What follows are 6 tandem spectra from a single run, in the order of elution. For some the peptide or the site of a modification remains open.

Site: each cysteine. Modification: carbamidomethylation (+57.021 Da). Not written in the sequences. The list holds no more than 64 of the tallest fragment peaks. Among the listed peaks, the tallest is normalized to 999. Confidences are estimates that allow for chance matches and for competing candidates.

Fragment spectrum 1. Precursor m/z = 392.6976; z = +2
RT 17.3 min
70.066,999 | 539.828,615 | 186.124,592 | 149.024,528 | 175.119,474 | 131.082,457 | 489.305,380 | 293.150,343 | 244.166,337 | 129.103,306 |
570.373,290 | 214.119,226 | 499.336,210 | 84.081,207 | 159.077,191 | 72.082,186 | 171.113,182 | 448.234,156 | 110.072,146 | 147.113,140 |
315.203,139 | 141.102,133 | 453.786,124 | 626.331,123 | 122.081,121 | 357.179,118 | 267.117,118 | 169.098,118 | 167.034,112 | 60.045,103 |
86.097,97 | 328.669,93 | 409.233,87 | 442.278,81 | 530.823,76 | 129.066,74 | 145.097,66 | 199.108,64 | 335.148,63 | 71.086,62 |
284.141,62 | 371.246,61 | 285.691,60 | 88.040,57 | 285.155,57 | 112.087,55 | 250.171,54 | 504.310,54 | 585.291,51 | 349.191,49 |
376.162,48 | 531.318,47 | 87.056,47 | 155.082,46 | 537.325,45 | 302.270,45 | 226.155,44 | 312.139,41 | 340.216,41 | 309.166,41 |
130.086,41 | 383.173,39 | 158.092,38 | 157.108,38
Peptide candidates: {"AGAHLCR": "fairly confident, 90%"}
Monoisotopic mass: 783.3810 Da
Mass error: -0.4 ppm
Backbone bonds with an ion: 6 of 6
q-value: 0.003
Protein match: Uncharacterized protein (Esi_0060_0012, D8LQP8)
Protein positions: 221-227
Protein's organism: Ectocarpus siliculosus
Marked peaks: 175.12 y1 +R; 335.15 y2 +C; 448.23 y3 +L; 585.29 y4 +H; 293.15 y4++; 328.67 y5++ +A; 357.18 y6++ +G; 129.07 b2 +AG; 157.11 y1-H2O; 158.09 y1-NH3; 86.10 immonium L/I; 110.07 immonium H; 112.09 immonium R-NH3

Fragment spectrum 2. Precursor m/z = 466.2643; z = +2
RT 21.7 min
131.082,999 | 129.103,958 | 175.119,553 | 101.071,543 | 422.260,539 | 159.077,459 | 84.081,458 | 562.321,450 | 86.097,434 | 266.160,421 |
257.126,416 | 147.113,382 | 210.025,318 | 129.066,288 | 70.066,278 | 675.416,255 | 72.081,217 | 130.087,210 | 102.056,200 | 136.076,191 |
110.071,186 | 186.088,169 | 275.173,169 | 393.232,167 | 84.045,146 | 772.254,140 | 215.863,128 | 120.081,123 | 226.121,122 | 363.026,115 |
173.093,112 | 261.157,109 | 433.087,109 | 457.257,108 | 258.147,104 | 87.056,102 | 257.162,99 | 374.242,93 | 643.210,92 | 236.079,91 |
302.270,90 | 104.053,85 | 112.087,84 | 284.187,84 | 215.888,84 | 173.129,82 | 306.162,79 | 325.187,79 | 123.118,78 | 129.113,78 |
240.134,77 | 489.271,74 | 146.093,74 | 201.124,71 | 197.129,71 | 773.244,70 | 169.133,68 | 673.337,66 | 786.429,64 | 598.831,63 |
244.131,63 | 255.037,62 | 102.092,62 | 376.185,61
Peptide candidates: {"AGQISTVQK": "fairly confident, 90%"}
Monoisotopic mass: 930.5134 Da
Mass error: +0.6 ppm
Backbone bonds with an ion: 6 of 8
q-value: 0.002
Protein match: Uncharacterized protein (Esi_0041_0117, D8LMW4)
Protein positions: 680-688
Protein's organism: Ectocarpus siliculosus
Marked peaks: 147.11 y1 +K; 275.17 y2 +Q; 374.24 y3 +V; 562.32 y5 +ST; 675.42 y6 +I; 129.07 b2 +AG; 257.13 b3 +Q; 129.10 y1-H2O; 130.09 y1-NH3; 257.16 y2-H2O; 258.15 y2-NH3; 786.43 y7-NH3; 393.23 y7-H2O++; 101.07 a2; 457.26 parent-H2O++; 72.08 immonium V; 84.05 immonium Q-NH3; 84.08 immonium K-NH3; 86.10 immonium L/I

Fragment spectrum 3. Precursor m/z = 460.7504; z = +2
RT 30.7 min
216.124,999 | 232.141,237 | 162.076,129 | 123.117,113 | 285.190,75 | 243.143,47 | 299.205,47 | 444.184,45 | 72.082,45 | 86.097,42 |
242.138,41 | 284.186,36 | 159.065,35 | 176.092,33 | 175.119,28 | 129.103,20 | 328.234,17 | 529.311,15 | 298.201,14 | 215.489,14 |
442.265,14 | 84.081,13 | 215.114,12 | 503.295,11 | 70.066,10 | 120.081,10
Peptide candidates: {"VGNFVQTR": "tentative, 55%"}
Marked peaks: 175.12 y1 +R; 503.30 y4 +VQT; 129.10 a2; 243.14 a3; 72.08 immonium V; 120.08 immonium F

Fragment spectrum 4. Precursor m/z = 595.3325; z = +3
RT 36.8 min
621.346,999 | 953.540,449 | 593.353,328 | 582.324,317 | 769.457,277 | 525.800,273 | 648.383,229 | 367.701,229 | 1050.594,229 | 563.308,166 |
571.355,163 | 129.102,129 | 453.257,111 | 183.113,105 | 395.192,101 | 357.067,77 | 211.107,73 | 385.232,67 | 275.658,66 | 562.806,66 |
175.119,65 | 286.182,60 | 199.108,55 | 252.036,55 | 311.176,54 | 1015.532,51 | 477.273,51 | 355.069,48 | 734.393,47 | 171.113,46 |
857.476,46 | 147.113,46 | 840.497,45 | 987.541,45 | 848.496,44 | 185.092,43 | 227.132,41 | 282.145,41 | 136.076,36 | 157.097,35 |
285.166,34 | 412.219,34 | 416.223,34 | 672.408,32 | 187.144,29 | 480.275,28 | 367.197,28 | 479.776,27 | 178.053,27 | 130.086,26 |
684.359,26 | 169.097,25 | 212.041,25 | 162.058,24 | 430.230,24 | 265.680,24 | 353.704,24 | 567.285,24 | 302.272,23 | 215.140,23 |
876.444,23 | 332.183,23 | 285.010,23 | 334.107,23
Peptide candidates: none found

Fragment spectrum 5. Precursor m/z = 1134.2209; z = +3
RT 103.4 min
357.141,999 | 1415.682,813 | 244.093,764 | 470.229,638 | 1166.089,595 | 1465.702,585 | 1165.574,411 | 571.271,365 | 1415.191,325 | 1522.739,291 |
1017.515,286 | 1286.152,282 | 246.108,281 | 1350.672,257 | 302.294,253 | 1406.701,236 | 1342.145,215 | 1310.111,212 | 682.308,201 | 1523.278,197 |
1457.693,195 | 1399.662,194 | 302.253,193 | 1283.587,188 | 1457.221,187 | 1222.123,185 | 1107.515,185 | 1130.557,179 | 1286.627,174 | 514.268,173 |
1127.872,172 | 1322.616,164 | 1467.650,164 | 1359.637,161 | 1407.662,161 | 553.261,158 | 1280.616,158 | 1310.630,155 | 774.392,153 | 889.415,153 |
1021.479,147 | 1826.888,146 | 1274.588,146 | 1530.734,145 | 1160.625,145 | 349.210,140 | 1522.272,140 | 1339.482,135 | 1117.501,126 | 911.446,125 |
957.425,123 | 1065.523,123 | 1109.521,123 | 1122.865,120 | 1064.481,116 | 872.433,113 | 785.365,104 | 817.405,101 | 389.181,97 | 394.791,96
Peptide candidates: no peptide assigned

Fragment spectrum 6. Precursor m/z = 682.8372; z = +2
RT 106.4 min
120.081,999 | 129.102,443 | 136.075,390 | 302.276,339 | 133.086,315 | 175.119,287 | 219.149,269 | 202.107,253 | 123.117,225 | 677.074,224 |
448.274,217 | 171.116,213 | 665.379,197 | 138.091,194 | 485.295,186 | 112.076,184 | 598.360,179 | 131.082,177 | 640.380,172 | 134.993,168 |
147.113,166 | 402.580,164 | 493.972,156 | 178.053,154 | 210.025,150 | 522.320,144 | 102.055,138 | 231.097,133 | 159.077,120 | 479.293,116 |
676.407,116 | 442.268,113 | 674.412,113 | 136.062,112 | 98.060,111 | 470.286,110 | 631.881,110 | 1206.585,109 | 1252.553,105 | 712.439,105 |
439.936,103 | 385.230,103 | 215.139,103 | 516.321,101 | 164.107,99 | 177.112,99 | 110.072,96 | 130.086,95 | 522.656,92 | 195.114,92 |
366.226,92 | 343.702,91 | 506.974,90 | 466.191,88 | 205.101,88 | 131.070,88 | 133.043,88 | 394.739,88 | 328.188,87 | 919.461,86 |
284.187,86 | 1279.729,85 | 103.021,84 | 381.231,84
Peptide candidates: unidentified

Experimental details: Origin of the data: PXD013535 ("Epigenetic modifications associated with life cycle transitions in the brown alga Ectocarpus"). The sample was prepared from Ectocarpus siliculosus. The protease here was trypsin. Acquired on Q Exactive HF-X with HCD.